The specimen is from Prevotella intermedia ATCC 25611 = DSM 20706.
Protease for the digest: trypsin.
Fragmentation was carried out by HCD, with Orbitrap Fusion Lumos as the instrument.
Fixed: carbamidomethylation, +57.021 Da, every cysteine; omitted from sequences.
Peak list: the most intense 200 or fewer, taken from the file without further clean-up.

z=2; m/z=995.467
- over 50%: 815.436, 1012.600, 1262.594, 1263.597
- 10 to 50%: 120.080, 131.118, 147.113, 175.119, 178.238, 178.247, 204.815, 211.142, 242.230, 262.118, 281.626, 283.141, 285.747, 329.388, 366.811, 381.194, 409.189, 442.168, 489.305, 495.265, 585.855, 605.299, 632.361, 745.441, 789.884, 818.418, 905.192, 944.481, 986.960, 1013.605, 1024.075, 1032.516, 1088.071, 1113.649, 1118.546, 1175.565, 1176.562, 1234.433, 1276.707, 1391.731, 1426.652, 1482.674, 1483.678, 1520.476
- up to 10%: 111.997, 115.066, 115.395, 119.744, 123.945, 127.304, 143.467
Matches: no reliable match
Measured neutral mass: 1988.919 Da